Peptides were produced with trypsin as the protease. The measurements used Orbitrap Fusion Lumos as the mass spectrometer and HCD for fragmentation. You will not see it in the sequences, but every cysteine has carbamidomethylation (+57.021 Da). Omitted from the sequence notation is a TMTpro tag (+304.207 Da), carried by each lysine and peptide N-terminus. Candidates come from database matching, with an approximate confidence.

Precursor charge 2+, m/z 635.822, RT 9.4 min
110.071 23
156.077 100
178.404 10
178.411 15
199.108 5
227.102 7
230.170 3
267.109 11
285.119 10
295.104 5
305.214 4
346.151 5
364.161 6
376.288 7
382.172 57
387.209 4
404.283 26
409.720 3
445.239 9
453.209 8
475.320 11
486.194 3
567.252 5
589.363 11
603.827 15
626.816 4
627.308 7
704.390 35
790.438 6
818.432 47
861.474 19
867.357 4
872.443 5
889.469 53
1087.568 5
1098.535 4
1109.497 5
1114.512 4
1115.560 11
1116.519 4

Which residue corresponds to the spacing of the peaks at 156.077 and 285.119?
The match is glutamate (E): gap 129.042, residue mass 129.043.

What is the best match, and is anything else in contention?
VANDNAPEH - 99%

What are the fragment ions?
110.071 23 immonium H
156.077 100 y(1)
178.404 10 ?
178.411 15 ?
199.108 5 PE-28 internal
227.102 7 PE internal
230.170 3 ?
267.109 11 y(2)-18
285.119 10 y(2)
295.104 5 ?
305.214 4 intact tag
346.151 5 ?
364.161 6 y(3)-18
376.288 7 a(1)
382.172 57 y(3)
387.209 4 ?
404.283 26 b(1)
409.720 3 ?
445.239 9 ?
453.209 8 y(4)
475.320 11 b(2)
486.194 3 ?
567.252 5 y(5)
589.363 11 b(3)
603.827 15 ?
626.816 4 prec-18^2
627.308 7 prec-17^2
704.390 35 b(4)
790.438 6 a(5)
818.432 47 b(5)
861.474 19 a(6)
867.357 4 y(8)
872.443 5 b(6)-17
889.469 53 b(6)
1087.568 5 a(8)
1098.535 4 b(8)-17
1109.497 5 ?
1114.512 4 ?
1115.560 11 b(8)
1116.519 4 ?

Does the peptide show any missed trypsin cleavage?
Missed cleavages: none.